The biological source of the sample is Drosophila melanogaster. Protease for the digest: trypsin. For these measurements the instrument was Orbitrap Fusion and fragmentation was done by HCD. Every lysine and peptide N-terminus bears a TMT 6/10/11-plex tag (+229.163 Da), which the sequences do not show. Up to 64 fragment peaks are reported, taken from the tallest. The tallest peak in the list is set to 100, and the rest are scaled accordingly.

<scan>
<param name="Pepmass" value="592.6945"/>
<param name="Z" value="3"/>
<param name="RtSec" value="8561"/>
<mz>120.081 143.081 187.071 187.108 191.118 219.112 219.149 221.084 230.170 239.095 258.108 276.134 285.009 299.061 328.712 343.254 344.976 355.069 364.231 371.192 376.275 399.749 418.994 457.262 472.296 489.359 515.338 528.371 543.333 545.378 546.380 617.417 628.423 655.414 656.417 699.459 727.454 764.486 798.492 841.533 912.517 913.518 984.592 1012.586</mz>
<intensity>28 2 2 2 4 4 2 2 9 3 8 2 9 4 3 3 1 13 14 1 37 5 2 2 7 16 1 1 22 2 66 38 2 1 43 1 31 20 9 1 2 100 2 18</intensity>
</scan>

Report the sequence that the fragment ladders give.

The neutral mass of the precursor (m/z 592.6945, 3+) is 1775.062 Da.

y ions in order from the C-terminus, measured from water plus a proton (19.018):
y1 376.275: +357.257 = K(+229.16)
y2 489.359: +113.084 = L/I
y3 546.380: +57.021 = G
y4 617.417: +71.037 = A
y5 764.486: +147.069 = F
End of the y ladder to MH+: 1011.58 = an unread stretch

b series (read from the N-terminus; start 1.007, a proton):
b1 343.254: +342.247 = L/I with the terminal +229.16
b2 472.296: +129.042 = E
b3 543.333: +71.037 = A
b4 656.417: +113.084 = L/I
b5 727.454: +71.037 = A
b6 798.492: +71.038 = A
b7 913.518: +115.026 = D
b8 1012.586: +99.068 = V

Peptide: LEALAADVFAGLK | calculated mass: 1775.060 Da. These steps cannot tell L from I.

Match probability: 0.99
Fragment assignments: 376.28 is y1 +K | 489.36 is y2 +L | 546.38 is y3 +G | 617.42 is y4 +A | 764.49 is y5 +F | 343.25 is b1 +L | 472.30 is b2 +E | 543.33 is b3 +A | 656.42 is b4 +L | 727.45 is b5 +A | 798.49 is b6 +A | 913.52 is b7 +D | 1012.59 is b8 +V | 528.37 is y3-H2O | 515.34 is a3 | 628.42 is a4 | 699.46 is a5 | 984.59 is a8 | 143.08 is internal AA | 187.07 is internal AD | 191.12 is internal FA-CO | 219.11 is internal FA | 258.11 is internal AAD | 276.13 is internal FAG | 371.19 is internal LAAD | 120.08 is imm(F) | 230.17 is whole tag